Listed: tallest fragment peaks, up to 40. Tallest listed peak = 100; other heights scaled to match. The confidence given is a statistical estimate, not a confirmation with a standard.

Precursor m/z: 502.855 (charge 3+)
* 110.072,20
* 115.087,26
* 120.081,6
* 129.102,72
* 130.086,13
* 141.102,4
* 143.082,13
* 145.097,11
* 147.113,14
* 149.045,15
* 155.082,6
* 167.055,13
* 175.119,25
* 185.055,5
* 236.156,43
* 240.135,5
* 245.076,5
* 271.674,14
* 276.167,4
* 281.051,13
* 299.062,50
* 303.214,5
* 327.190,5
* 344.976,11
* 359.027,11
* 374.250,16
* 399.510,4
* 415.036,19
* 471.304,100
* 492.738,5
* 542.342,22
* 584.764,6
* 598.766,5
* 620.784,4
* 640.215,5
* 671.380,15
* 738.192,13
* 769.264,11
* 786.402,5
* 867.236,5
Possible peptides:
1. AAS[+79.9663]DS[+79.9663]EDEAPAKR - near certain
Modifications: phosphorylation on S3 and phosphorylation on S5; Formula: C53H89N17O30P2; Theoretical neutral mass: 1505.5436 Da; Intensity explained: 49%; Bonds covered: 7 of 12; Species: Xenopus tropicalis; Measured neutral mass: 1505.543 Da
Fragment ions:
471.304  y(4)
236.156  y(4)^2
115.087  a(2)
175.119  y(1)
542.342  y(5)
374.250  y(3)
671.380  y(6)
271.674  y(5)^2
738.192  b(7)-H3PO4
143.082  b(2)
867.236  b(8)-H3PO4
240.135  internal-APA
245.076  internal-ED
303.214  y(2)
327.190  y(6)-H2O^2
492.738  y(9)-H3PO4^2

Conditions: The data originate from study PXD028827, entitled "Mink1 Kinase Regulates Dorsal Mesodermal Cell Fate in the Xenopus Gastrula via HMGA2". Sample origin: Xenopus tropicalis. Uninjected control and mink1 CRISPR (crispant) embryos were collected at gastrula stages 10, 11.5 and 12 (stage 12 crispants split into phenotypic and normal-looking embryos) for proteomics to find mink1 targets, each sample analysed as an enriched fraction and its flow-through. Which instrument? LTQ Orbitrap Elite.